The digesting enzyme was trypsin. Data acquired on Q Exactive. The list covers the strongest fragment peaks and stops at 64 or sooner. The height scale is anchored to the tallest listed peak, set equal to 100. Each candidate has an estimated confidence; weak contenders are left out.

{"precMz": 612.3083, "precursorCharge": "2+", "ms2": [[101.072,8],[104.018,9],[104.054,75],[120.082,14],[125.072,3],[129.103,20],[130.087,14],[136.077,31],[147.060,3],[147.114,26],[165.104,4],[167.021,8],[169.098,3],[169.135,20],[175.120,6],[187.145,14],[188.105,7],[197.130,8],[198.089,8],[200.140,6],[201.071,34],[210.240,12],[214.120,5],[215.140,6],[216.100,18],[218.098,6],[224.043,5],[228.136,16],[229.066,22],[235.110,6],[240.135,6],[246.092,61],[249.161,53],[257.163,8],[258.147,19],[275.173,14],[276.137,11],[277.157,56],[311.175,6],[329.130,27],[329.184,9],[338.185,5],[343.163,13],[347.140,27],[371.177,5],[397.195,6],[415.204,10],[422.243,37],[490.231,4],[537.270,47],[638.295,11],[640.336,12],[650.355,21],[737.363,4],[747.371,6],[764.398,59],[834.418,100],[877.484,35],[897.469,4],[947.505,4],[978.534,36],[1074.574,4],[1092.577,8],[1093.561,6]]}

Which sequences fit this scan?
MNTLNIDFQK, probability 0.99

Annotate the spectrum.
147.11 y1; 275.17 y2; 422.24 y3; 537.27 y4; 650.36 y5; 764.40 y6; 877.48 y7; 978.53 y8; 1092.58 y9; 246.09 b2; 347.14 b3; 129.10 y1-H2O; 130.09 y1-NH3; 257.16 y2-H2O; 258.15 y2-NH3; 747.37 y6-NH3; 1074.57 y9-H2O; 229.07 b2-NH3; 329.13 b3-H2O; 218.10 a2; 187.15 internal TL-CO; 188.11 internal NT-CO; 197.13 internal TL-H2O; 198.09 internal NT-H2O; 200.14 internal LN-CO; 215.14 internal TL; 216.10 internal NT; 228.14 internal LN; 276.14 internal FQ; 311.18 internal NTL-H2O; 329.18 internal NTL; 343.16 internal NID; 490.23 internal NIDF; 101.07 Q immonium; 104.05 M immonium; 120.08 F immonium